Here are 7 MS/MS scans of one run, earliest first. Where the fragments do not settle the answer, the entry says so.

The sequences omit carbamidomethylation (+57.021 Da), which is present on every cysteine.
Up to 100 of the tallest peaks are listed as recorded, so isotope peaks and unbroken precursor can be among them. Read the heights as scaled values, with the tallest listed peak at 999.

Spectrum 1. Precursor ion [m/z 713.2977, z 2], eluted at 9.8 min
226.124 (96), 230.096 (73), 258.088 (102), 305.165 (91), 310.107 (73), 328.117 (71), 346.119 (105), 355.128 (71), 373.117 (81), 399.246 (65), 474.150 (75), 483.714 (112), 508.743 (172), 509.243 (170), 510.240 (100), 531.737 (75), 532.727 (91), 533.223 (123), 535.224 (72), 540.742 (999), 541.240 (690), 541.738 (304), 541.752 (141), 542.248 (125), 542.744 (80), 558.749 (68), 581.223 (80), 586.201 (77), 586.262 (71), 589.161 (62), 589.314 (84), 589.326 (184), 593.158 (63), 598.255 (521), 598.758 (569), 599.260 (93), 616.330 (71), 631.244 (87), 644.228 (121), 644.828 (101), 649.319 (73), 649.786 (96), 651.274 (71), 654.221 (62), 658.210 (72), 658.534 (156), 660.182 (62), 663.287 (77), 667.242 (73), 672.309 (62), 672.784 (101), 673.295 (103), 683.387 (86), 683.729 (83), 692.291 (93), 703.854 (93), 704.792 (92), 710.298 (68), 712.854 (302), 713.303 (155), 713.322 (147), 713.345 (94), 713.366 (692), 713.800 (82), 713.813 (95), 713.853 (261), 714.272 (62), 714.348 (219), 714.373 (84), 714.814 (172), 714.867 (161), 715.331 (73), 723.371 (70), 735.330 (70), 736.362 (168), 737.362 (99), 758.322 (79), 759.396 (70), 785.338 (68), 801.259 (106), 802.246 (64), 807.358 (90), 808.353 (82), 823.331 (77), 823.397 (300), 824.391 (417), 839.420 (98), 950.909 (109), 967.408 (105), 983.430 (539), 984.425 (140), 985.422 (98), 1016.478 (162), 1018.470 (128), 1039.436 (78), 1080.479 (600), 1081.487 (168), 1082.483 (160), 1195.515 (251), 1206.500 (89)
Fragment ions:
328.117  b3-H2O
346.119  b3
373.117  internal DPC
508.743  y9-CH4SO^2
509.243  y9-CH4SO^2+i
531.737  y9-H2O^2
540.742  y9^2
541.240  y9^2+i
541.738  y9^2+2i
589.326  y5
598.255  y10^2
598.758  y10^2+i
599.260  y10^2+2i
704.792  precursor-NH3^2
713.303  precursor^2
736.362  y6
737.362  y6+i
759.396  y7-CH4SO
823.397  y7
983.430  y8
984.425  y8+i
985.422  y8+2i
1016.478  y9-CH4SO
1080.479  y9
1081.487  y9+i
1082.483  y9+2i
1195.515  y10
Putative IDs:
1. ETDPCSM[Oxidation]SQLNK (99%)

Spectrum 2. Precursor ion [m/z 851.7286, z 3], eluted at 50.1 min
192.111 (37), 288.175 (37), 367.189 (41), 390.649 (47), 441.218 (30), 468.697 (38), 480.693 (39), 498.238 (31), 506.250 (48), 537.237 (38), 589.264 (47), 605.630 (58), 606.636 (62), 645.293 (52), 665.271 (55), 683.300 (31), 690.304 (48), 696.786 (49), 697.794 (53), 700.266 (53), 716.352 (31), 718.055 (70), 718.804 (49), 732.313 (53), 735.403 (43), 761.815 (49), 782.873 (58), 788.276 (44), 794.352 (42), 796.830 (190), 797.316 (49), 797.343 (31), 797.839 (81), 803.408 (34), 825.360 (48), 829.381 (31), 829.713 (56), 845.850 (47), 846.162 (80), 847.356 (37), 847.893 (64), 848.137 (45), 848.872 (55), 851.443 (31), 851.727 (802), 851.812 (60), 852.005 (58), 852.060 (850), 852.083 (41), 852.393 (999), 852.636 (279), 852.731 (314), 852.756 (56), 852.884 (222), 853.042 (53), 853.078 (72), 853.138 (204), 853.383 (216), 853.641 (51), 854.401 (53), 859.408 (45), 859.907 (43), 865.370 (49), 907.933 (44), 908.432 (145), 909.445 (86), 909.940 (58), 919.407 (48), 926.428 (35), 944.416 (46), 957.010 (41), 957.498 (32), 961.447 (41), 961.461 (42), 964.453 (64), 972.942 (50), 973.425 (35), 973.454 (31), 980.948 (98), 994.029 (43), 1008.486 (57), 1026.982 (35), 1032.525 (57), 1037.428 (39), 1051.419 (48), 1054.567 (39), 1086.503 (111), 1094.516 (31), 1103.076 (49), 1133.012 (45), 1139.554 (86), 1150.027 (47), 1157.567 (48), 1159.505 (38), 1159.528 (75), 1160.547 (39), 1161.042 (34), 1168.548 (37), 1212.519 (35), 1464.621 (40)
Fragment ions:
441.218  b4
498.238  b5
589.264  y5
683.300  b12^2
716.352  b7
847.356  y7-NH3
851.727  precursor^3
852.060  precursor^3+i
852.393  precursor^3+2i
852.731  precursor^3+3i
919.407  y15^2
944.416  y8-NH3
961.447  y8
1133.012  b20^2
1150.027  y20-H2O^2
1464.621  b13
Putative IDs:
1. HVFGGFASCSWEVKPQFQGDNR (90%)

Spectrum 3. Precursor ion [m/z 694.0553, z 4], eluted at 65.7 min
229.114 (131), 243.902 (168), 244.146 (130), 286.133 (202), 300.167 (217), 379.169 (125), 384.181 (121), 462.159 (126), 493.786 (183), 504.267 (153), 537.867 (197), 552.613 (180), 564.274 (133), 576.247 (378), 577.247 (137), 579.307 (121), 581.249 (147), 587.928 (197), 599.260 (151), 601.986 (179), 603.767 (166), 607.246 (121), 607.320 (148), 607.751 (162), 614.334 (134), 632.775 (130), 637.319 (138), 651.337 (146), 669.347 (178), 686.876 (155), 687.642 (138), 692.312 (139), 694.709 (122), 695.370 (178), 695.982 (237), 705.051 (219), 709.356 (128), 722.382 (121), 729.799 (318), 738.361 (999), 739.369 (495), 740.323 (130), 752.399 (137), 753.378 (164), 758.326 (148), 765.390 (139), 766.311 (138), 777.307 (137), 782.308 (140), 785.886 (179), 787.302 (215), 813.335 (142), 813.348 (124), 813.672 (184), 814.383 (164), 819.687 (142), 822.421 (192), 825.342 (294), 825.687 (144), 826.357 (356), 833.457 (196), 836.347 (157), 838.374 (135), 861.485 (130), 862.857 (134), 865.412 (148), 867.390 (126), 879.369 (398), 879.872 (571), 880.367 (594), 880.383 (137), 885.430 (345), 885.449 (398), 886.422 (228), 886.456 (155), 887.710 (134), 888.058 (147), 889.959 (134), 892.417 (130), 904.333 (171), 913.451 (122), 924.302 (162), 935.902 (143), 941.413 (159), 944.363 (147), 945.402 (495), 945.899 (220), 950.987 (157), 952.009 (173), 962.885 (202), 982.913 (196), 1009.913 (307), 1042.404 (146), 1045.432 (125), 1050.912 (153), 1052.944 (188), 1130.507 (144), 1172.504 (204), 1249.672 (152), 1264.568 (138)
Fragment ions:
300.167  b2
462.159  internal SENM
504.267  y4
632.775  b10^2
651.337  y5
738.361  y6
739.369  y6+i
813.348  b13-H2O^2
825.342  y20^3
879.369  b14^2
879.872  b14^2+i
880.367  b14^2+2i
885.430  y7
935.902  b15-H2O^2
1009.913  b16-NH3^2
1052.944  b17-H2O^2
1130.507  y9
1264.568  b10
Putative IDs:
1. LWMTSGHWQHYSENMFSFEVEK (90%)

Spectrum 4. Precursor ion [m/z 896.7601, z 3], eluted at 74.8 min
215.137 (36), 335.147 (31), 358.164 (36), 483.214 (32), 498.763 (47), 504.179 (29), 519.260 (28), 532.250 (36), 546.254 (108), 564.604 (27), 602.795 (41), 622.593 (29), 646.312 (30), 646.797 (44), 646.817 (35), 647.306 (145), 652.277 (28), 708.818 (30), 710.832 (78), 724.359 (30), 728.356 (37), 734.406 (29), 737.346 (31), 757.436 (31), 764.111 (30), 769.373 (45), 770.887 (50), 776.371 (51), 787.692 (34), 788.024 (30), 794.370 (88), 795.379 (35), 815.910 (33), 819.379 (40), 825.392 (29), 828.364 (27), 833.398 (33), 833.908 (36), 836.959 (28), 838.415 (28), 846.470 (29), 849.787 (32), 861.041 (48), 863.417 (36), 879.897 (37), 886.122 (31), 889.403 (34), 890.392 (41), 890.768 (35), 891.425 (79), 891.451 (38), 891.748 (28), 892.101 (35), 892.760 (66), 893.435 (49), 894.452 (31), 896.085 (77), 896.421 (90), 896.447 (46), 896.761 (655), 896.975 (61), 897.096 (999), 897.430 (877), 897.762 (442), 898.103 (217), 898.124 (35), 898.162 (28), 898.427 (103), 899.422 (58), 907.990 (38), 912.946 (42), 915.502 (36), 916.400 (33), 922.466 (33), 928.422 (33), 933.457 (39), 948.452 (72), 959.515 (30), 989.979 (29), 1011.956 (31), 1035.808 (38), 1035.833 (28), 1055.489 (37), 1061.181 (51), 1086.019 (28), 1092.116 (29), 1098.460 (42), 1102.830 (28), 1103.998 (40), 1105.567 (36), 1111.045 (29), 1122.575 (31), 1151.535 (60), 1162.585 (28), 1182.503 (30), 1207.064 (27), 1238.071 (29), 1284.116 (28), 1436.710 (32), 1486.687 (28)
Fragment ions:
215.137  b2
358.164  internal VEE
546.254  b10^2
602.795  b11^2
646.312  b12^2
646.817  b12^2+i
647.306  y5
710.832  b13-H2O^2
769.373  b14^2
776.371  y6-H2O
787.692  y20^3
788.024  y20^3+i
794.370  y6
795.379  y6+i
825.392  y21^3
889.403  b16-H2O^2
890.768  precursor-H2O^3
893.435  y7
896.761  precursor^3
897.096  precursor^3+i
897.430  precursor^3+2i
897.762  precursor^3+3i
1086.019  b19^2
1103.998  y19-NH3^2
1151.535  y9
1207.064  b21^2
Putative IDs:
1. TLLHDMDAGHLSFVEEVFENQTR (99%)

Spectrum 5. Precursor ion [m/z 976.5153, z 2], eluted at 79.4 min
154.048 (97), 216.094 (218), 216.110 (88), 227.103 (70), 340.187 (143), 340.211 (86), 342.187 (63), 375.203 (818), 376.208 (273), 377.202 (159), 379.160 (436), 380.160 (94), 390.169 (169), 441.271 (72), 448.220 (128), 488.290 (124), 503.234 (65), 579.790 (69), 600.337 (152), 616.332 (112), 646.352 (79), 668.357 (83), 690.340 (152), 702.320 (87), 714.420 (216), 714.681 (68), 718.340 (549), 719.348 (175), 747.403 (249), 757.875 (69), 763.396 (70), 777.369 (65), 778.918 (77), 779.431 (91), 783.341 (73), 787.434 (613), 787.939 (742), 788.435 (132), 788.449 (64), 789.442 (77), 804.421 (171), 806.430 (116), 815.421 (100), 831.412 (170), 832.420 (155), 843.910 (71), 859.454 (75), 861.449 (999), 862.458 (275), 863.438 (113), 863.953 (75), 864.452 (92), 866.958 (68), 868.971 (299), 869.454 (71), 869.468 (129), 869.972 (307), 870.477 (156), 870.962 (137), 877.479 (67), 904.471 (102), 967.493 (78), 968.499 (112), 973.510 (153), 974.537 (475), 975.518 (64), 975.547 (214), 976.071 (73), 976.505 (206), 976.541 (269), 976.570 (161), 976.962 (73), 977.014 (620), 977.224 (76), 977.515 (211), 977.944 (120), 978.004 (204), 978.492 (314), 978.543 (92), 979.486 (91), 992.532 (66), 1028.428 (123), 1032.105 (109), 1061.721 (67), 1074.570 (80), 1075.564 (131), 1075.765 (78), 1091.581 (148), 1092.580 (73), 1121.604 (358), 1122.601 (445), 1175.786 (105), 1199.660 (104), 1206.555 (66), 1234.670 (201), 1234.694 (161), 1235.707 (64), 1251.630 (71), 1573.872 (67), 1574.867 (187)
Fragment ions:
216.094  b2
227.103  internal PE
340.187  internal PEI
342.187  internal IPM
375.203  y3
376.208  y3+i
379.160  b3
380.160  b3+i
390.169  internal YPE
488.290  y4
600.337  internal PEIIF
646.352  y6
690.340  a6
718.340  b6
719.348  b6+i
778.918  y15-NH3^2
787.434  y15^2
787.939  y15^2+i
788.435  y15^2+2i
804.421  y8
831.412  b7
832.420  b7+i
861.449  y9
862.458  y9+i
868.971  y16^2
869.468  y16^2+i
967.493  precursor-H2O^2
974.537  y10
975.547  y10+i
978.492  b8
1074.570  b9-NH3
1091.581  b9
1092.580  b9+i
1121.604  y11
1122.601  y11+i
1234.694  y12
1235.707  y12+i
1573.872  y15
Putative IDs:
1. SQYPEIIFLGTGSAIPMK (98%)

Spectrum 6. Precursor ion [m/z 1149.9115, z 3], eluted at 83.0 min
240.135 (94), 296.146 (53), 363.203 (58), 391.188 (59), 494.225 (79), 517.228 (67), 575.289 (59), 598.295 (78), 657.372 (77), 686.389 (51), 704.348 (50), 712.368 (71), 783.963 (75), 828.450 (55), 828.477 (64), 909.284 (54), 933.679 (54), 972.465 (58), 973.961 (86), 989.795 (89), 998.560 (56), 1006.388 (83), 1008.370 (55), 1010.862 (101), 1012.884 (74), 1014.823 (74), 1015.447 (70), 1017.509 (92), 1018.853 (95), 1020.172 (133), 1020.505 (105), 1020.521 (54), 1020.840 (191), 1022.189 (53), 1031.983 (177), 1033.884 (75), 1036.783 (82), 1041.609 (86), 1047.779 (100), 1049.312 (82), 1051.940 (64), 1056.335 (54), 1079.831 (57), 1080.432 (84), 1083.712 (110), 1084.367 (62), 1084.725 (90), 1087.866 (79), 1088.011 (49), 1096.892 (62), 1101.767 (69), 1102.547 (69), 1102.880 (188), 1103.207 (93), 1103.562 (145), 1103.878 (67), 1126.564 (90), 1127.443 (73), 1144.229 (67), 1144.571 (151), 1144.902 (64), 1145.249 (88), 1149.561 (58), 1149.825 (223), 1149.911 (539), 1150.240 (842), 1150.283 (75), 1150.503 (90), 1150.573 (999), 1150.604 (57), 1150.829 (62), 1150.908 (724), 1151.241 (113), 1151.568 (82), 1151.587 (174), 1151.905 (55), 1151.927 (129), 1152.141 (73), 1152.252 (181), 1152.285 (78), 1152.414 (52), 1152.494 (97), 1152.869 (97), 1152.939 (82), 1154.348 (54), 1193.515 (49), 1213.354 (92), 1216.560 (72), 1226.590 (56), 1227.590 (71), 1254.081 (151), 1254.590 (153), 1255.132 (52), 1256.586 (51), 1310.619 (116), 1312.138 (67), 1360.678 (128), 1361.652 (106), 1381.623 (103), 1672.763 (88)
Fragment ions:
391.188  b4
704.348  y5
712.368  b7-NH3
828.450  b8
998.560  b10
1102.547  y29^3
1102.880  y29^3+i
1103.207  y29^3+2i
1144.229  precursor-NH3^3
1144.571  precursor-NH3^3+i
1144.902  precursor-NH3^3+2i
1216.560  y21-H2O^2
1254.081  y22^2
1254.590  y22^2+i
1310.619  y23^2
Putative IDs:
1. AATFPLQVLGFEIDAVNSVQFSNHTGYAHWK (60%)

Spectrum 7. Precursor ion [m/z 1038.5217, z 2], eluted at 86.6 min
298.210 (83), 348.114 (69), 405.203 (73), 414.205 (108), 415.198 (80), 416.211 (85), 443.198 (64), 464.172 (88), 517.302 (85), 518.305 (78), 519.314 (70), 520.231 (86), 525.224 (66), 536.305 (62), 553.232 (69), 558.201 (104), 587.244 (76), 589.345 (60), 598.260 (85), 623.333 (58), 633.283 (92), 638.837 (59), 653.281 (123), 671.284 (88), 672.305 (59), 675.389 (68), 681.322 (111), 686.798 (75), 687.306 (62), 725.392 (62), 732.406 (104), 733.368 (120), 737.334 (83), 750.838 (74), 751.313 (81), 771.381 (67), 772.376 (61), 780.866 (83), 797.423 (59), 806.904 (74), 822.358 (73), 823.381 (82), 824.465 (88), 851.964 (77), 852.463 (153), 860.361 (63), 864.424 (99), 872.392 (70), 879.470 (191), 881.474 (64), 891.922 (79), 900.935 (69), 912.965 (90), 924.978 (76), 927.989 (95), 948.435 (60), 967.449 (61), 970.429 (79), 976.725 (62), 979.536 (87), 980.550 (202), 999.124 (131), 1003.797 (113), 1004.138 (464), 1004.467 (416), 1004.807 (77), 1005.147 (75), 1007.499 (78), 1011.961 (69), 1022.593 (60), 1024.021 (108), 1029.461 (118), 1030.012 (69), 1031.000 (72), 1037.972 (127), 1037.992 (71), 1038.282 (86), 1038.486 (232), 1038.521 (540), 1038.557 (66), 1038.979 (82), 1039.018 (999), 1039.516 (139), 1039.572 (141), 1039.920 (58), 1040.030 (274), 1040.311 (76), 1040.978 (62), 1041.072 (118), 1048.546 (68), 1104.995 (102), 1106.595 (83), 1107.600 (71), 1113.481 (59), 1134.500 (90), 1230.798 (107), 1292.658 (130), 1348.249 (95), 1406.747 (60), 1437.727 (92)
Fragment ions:
517.302  y5
558.201  b5
653.281  b6-H2O
671.284  b6
675.389  y7
732.406  y8
851.964  y16^2
852.463  y16^2+i
879.470  y9
970.429  b8
1038.521  precursor^2
1039.018  precursor^2+i
1039.516  precursor^2+2i
1106.595  y11
1107.600  y11+i
1292.658  y12
Putative IDs:
1. EEDPSLLWQVFGSATGLAR (90%)

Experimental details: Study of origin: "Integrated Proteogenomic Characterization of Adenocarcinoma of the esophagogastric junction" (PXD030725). Species sampled: Homo sapiens. Experimental condition: material: esophagogastric junction tissue. Proteolytic enzyme: trypsin. Analysis was carried out on autoflex.